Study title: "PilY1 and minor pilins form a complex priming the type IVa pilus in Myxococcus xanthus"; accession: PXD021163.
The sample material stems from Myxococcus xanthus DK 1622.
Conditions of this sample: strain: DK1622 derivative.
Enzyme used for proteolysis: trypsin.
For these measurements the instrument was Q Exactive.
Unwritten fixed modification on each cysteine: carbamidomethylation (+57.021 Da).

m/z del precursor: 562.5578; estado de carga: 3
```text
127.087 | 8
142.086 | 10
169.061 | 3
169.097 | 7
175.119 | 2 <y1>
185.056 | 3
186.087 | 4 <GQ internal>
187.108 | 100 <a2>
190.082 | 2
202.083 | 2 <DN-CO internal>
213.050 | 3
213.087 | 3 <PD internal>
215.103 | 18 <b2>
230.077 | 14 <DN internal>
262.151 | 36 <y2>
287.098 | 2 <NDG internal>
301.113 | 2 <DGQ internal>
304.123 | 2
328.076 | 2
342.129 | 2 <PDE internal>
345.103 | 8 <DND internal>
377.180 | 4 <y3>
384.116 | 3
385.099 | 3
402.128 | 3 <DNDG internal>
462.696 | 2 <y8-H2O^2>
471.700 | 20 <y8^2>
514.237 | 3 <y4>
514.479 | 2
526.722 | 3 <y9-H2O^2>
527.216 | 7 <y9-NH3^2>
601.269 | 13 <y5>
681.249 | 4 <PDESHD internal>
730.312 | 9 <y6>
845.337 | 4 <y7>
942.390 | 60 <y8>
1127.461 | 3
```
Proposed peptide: DVDNDGQPDESHDSR
Assignment confidence: almost certain, 99%
Competing matches: n/a
PTMs: none
Monoisotopic mass: 1684.6561 Da
Error: -2.7 ppm
Observed mass: 1684.652 Da
Order not shown by the fragments: D1-V2, D3-Q7